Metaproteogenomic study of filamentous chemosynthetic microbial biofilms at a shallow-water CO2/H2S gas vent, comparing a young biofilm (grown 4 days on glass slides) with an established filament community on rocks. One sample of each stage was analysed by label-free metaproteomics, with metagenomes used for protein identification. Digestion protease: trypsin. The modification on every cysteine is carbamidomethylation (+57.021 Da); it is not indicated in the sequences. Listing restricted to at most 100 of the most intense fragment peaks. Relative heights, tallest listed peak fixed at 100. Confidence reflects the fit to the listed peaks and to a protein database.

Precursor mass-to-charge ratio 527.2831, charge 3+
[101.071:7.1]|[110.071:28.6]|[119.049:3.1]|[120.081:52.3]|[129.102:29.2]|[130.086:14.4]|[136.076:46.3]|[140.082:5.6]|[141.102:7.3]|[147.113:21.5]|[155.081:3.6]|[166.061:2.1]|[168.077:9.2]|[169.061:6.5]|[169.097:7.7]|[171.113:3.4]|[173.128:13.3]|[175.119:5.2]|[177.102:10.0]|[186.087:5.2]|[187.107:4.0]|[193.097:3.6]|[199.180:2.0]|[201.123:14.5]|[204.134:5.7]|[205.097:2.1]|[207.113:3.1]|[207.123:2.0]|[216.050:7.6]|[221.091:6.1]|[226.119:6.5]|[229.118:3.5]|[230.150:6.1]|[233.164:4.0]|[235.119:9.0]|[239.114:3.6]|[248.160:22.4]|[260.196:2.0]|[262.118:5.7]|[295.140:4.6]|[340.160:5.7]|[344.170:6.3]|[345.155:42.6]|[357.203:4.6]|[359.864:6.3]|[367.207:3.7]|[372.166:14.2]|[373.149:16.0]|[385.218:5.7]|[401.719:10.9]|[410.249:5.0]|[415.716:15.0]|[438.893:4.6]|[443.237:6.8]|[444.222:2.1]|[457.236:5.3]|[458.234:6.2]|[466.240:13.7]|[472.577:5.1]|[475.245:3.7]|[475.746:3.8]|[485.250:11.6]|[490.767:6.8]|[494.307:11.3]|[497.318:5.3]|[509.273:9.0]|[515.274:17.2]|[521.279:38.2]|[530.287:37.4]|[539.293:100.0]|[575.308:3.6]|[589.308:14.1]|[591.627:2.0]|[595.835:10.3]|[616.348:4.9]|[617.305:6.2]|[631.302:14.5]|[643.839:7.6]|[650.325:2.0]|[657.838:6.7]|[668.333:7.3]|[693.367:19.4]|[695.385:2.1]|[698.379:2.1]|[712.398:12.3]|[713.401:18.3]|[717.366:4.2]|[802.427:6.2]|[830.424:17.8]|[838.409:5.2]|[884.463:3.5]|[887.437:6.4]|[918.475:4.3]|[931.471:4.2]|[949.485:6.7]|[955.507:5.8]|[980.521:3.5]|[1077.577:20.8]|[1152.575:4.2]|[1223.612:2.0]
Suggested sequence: QGGFIPGVRPGEHTK
Confidence: 99%
Other candidates: none
Elemental formula: C70H110N22O20; Calculated mass: 1578.8267 Da; Mass error: +0.5 ppm; Order not shown by the fragments: Q1-G2, G3-F4, G7-R9, P10-E12
Matched peaks: 101.071 a1; 110.071 Imm-H; 120.081 Imm-F; 129.102 y1-H2O; 130.086 y1-NH3; 147.113 y1; 155.081 int PG; 168.077 b2-H2O; 169.061 b2-NH3; 177.102 int GF-CO; 186.087 b2; 205.097 int GF; 230.150 y2-H2O; 239.114 int HT; 248.160 y2; 262.118 int GGF; 367.207 y3-H2O; 372.166 b4-H2O; 373.149 b4-NH3; 385.218 y3; 410.249 int PGVR; 485.250 b5-H2O; 490.767 y9^2; 521.279 precursor-H2O^3; 530.287 y10-H2O^2; 539.293 y10^2; 589.308 b12-H2O^2; 595.835 y11^2; 650.325 y6-H2O; 657.838 b13-H2O^2; 668.333 y6; 717.366 b14^2; 980.521 y9; 1077.577 y10